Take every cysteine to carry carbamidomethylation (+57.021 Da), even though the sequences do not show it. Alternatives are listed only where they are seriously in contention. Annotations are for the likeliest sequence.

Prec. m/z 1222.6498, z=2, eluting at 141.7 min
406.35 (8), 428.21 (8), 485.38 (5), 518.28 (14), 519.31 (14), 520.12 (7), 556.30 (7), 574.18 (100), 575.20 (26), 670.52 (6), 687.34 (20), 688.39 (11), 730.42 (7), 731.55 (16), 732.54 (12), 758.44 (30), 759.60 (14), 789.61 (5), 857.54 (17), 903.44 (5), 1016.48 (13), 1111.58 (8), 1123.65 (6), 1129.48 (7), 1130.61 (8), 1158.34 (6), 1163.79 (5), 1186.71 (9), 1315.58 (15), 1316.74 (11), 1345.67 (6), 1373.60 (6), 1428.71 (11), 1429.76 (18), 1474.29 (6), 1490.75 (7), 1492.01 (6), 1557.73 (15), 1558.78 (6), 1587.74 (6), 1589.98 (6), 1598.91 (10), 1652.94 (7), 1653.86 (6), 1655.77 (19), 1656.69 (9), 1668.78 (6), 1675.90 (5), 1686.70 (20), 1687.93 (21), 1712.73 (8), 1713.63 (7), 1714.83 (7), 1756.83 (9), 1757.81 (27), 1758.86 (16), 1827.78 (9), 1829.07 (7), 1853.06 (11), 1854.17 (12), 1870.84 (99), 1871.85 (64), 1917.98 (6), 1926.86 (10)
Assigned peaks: 574.18 -> y5; 1870.84 -> b19; 1871.85 -> b19 isotope; 758.44 -> y7; 1757.81 -> b18; 575.20 -> y5 isotope; 1686.70 -> b17; 687.34 -> y6; 1655.77 -> y16; 857.54 -> y8; 1758.86 -> b18 isotope; 1315.58 -> y12; 518.28 -> a5; 759.60 -> y7 isotope; 1016.48 -> b11; 1854.17 -> b19-H2O isotope; 1853.06 -> b19-H2O; 1428.71 -> y13; 1316.74 -> y12 isotope; 1598.91 -> y15; 1186.71 -> y11; 1756.83 -> y17; 1656.69 -> y16 isotope; 1827.78 -> y18; 406.35 -> y3; 1111.58 -> b12-H2O; 556.30 -> y5-H2O; 1129.48 -> b12; 1587.74 -> b16; 1668.78 -> b17-H2O; 1345.67 -> b14; 903.44 -> b10
Putative IDs:
1. AFPETAATGGIIESELVAIPAMQK (confidence 99%)
Modified residues: none
Formula: C109H178N26O35S
Monoisotopic mass: 2443.2669 Da
Precursor mass error: +7.4 ppm
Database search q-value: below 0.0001
Observed mass: 2443.285 Da
Residues whose order the peaks leave open: A1-A6, E15-L16, P20-A21, M22-K24

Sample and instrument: The analysed material came from Escherichia coli. Recorded for this sample: material: cells. Enzyme used for proteolysis: trypsin. Run on LTQ Orbitrap Elite, fragmented with CID. The fragment scans are low resolution (about ±0.5 m/z).